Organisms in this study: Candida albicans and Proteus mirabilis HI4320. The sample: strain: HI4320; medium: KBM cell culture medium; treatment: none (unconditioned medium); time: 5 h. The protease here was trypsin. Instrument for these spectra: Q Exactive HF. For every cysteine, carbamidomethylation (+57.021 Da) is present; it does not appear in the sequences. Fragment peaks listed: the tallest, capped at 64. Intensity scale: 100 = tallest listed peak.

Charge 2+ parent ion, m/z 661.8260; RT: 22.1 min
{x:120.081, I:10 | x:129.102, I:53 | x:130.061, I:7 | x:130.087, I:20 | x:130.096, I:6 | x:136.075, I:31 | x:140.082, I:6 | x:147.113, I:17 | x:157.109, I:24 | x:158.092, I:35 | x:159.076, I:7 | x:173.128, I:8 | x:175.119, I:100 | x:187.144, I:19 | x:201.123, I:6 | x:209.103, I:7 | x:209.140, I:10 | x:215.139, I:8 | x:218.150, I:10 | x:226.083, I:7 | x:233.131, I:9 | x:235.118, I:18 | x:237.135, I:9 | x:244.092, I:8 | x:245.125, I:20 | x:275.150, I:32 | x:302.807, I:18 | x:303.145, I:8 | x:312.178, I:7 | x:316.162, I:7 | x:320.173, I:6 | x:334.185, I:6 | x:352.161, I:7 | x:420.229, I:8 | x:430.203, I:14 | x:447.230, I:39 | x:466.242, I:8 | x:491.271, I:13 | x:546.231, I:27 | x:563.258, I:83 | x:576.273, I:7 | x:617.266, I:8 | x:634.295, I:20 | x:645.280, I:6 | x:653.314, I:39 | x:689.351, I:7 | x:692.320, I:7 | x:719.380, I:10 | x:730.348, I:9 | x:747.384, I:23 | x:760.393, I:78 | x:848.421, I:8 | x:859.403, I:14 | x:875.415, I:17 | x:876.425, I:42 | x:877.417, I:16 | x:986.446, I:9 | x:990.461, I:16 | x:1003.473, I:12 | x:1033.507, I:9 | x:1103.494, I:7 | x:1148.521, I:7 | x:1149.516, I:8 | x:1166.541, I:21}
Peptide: RYQDALENASR - near certain
Molecular formula: C54H87N19O20
Theoretical neutral mass: 1321.6375 Da
Error: -0.0 ppm
Matched intensity: 68%
Order not fixed by the main ion series: A9-S10
Peak labels:
{x:120.081, I:10, label:? | x:129.102, I:53, label:? | x:130.061, I:7, label:? | x:130.087, I:20, label:? | x:130.096, I:6, label:? | x:136.075, I:31, label:imm. Y | x:140.082, I:6, label:? | x:147.113, I:17, label:? | x:157.109, I:24, label:y1-18 | x:158.092, I:35, label:y1-17 | x:159.076, I:7, label:int(AS) | x:173.128, I:8, label:? | x:175.119, I:100, label:y1 | x:187.144, I:19, label:? | x:201.123, I:6, label:? | x:209.103, I:7, label:? | x:209.140, I:10, label:? | x:215.139, I:8, label:? | x:218.150, I:10, label:? | x:226.083, I:7, label:? | x:233.131, I:9, label:? | x:235.118, I:18, label:? | x:237.135, I:9, label:? | x:244.092, I:8, label:int(QD) | x:245.125, I:20, label:y2-17 | x:275.150, I:32, label:? | x:302.807, I:18, label:? | x:303.145, I:8, label:b2-17 | x:312.178, I:7, label:? | x:316.162, I:7, label:y3-17 | x:320.173, I:6, label:b2 | x:334.185, I:6, label:? | x:352.161, I:7, label:? | x:420.229, I:8, label:a3 | x:430.203, I:14, label:y4-17 | x:447.230, I:39, label:y4 | x:466.242, I:8, label:? | x:491.271, I:13, label:? | x:546.231, I:27, label:b4-17 | x:563.258, I:83, label:b4 | x:576.273, I:7, label:y5 | x:617.266, I:8, label:b5-17 | x:634.295, I:20, label:b5 | x:645.280, I:6, label:? | x:653.314, I:39, label:precursor-17^2+ | x:689.351, I:7, label:y6 | x:692.320, I:7, label:? | x:719.380, I:10, label:a6 | x:730.348, I:9, label:b6-17 | x:747.384, I:23, label:b6 | x:760.393, I:78, label:y7 | x:848.421, I:8, label:a7 | x:859.403, I:14, label:b7-17 | x:875.415, I:17, label:y8 | x:876.425, I:42, label:b7 | x:877.417, I:16, label:? | x:986.446, I:9, label:y9-17 | x:990.461, I:16, label:b8 | x:1003.473, I:12, label:y9 | x:1033.507, I:9, label:? | x:1103.494, I:7, label:? | x:1148.521, I:7, label:b10 | x:1149.516, I:8, label:y10-17 | x:1166.541, I:21, label:y10}